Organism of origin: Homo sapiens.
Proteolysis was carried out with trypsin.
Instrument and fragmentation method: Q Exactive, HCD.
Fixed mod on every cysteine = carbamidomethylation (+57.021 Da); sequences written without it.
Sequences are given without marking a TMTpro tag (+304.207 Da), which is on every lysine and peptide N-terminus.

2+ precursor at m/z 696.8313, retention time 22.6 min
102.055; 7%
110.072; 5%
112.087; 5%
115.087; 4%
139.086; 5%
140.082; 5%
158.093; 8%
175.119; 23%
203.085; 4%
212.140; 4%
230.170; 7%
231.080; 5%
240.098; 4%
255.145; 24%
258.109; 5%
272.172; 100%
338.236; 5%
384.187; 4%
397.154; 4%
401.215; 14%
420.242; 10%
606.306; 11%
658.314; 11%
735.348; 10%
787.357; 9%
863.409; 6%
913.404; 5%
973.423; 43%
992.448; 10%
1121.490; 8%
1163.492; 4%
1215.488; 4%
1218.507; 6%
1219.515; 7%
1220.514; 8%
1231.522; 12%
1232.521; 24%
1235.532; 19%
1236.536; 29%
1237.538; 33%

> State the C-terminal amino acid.
It is arginine (R).

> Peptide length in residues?
A total of 9 residues.

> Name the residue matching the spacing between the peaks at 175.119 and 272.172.
Here the gap is 97.053, a match for proline (P) with its residue mass of 97.053.

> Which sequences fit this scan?
DGEEQEEPR (very high)

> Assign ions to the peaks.
272.172 y(2), 973.423 y(8), 255.145 y(2)-17, 175.119 y(1), 401.215 y(3), 606.306 b(3), 658.314 y(5), 735.348 b(4), 420.242 b(1), 992.448 b(6), 787.357 y(6), 1121.490 b(7), 158.093 y(1)-17, 102.055 E immonium, 863.409 b(5), 258.109 internal EQ, 112.087 R-17 immonium, 384.187 y(3)-17, 240.098 internal EQ-18